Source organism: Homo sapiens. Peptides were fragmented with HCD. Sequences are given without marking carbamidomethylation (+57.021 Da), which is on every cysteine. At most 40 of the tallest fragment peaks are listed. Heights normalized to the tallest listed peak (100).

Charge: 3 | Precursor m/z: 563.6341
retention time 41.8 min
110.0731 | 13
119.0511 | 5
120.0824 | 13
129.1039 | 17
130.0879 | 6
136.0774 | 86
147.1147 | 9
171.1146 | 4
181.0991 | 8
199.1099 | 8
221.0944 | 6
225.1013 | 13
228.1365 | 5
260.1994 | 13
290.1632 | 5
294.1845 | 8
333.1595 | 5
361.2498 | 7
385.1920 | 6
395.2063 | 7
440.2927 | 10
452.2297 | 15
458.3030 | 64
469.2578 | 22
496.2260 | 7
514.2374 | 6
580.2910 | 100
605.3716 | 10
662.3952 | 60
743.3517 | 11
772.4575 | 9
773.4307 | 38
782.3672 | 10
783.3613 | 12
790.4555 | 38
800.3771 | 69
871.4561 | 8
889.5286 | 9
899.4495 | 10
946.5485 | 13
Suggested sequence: HSLGGQYGVQGFPTIK
ID confidence: near certain
Alternatives: none
PTMs: none | Calculated monoisotopic mass: 1687.8682 Da | Share of listed intensity explained: 91% | Protein's organism: Homo sapiens | Residues whose order the peaks leave open: H1-S2, L3-G4
Marked peaks:
110.0731 | 13 "H immonium"
119.0511 | 5 "unknown"
120.0824 | 13 "F immonium"
129.1039 | 17 "y1-H2O"
130.0879 | 6 "y1-NH3"
136.0774 | 86 "Y immonium"
147.1147 | 9 "y1"
171.1146 | 4 "LG internal"
181.0991 | 8 "PT-H2O internal"
199.1099 | 8 "PT internal"
221.0944 | 6 "YG internal"
225.1013 | 13 "b2"
228.1365 | 5 "VQ internal"
260.1994 | 13 "y2"
290.1632 | 5 "unknown"
294.1845 | 8 "y5-H2O²⁺"
333.1595 | 5 "QGF internal"
361.2498 | 7 "y3"
385.1920 | 6 "unknown"
395.2063 | 7 "b4"
440.2927 | 10 "y4-H2O"
452.2297 | 15 "b5"
458.3030 | 64 "y4"
469.2578 | 22 "unknown"
496.2260 | 7 "unknown"
514.2374 | 6 "unknown"
580.2910 | 100 "b6"
605.3716 | 10 "y5"
662.3952 | 60 "y6"
743.3517 | 11 "b7"
772.4575 | 9 "unknown"
773.4307 | 38 "y7-NH3"
782.3672 | 10 "b8-H2O"
783.3613 | 12 "unknown"
790.4555 | 38 "y7"
800.3771 | 69 "b8"
871.4561 | 8 "a9"
889.5286 | 9 "y8"
899.4495 | 10 "b9"
946.5485 | 13 "y9"